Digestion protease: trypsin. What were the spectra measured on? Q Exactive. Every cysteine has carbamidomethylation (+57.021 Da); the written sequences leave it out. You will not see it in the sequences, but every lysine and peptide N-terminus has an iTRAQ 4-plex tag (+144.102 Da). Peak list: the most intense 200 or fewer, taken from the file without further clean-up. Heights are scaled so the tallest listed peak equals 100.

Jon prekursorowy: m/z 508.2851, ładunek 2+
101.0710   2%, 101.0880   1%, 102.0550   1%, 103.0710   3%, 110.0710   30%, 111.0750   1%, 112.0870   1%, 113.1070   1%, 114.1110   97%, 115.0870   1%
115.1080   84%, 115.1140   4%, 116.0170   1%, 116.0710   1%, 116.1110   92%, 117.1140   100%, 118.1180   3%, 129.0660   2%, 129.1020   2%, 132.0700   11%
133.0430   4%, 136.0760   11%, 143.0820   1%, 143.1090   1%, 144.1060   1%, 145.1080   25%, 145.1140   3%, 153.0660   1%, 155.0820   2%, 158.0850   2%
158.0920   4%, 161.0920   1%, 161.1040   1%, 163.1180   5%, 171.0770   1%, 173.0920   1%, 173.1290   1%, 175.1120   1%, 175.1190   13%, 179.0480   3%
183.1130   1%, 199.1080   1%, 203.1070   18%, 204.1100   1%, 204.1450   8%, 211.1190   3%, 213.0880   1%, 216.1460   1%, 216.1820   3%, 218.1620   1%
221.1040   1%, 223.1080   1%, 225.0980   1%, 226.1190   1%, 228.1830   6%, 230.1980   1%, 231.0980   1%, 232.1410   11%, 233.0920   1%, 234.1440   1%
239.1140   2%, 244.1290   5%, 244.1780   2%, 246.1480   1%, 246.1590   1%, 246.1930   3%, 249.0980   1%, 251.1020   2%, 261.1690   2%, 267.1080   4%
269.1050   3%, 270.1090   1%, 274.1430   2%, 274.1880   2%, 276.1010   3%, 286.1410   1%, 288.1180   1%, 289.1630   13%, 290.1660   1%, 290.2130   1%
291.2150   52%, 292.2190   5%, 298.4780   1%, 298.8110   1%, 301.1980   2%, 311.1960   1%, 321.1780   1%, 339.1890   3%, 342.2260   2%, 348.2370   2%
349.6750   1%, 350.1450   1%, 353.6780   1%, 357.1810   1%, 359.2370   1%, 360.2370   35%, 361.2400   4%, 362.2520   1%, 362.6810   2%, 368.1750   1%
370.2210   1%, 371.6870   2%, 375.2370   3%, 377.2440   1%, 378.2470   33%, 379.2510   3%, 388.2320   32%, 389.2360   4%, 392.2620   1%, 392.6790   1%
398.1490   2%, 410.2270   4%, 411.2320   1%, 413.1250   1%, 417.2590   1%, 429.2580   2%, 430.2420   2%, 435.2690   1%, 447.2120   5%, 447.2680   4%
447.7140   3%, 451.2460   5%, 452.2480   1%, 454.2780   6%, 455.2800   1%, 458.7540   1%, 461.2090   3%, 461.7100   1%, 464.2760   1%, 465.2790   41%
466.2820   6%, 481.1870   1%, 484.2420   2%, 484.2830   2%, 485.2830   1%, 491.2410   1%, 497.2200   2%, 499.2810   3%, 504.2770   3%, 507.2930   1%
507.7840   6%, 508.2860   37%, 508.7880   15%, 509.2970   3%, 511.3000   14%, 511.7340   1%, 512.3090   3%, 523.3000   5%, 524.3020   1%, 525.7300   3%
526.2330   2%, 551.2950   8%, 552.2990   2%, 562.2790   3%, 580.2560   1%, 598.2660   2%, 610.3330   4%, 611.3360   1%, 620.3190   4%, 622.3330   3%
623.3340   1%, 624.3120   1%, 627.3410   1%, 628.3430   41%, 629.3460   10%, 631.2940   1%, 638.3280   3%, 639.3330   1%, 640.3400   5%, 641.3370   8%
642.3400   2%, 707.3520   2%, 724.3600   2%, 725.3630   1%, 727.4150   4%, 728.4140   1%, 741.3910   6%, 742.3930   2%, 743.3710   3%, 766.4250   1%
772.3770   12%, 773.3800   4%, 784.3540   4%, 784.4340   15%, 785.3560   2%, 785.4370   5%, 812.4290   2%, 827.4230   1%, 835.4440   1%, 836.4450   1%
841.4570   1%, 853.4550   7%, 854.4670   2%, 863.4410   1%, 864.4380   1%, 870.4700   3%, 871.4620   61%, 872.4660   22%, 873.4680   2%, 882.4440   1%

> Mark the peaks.
291.22 y1 | 378.25 y2 | 465.28 y3 | 628.34 y4 | 727.42 y5 | 784.43 y6 | 232.14 b1 | 289.16 b2 | 388.23 b3 | 551.30 b4 | 638.33 b5 | 274.19 y1-NH3 | 447.27 y3-H2O | 610.33 y4-H2O | 766.43 y6-H2O | 370.22 b3-H2O | 620.32 b5-H2O | 707.35 b6-H2O | 204.15 a1 | 261.17 a2 | 360.24 a3 | 523.30 a4 | 499.28 precursor-H2O^2 | 508.29 precursor^2 | 223.11 int(YS-CO) | 233.09 int(YS-H2O) | 251.10 int(YS) | 136.08 Y immonium | 145.11 intact tag | 114.11 reporter ion | 115.11 reporter ion | 115.11 reporter ion | 116.11 reporter ion | 117.11 reporter ion | 118.12 reporter ion isotope | 290.17 b2 isotope | 292.22 y1 isotope | 361.24 a3 isotope | 379.25 y2 isotope | 389.24 b3 isotope | 466.28 y3 isotope | 508.79 precursor^2 isotope | 524.30 a4 isotope | 552.30 b4 isotope | 611.34 y4-H2O isotope | 629.35 y4 isotope | 639.33 b5 isotope | 728.41 y5 isotope | 785.44 y6 isotope

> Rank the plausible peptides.
SGVYSSK (very high, 99%)

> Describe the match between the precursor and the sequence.
Theory gives m/z 508.2867; the error is then -3.2 ppm.

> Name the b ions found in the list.
b1, b2, b3, b4 and b5.

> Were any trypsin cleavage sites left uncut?
The peptide contains none.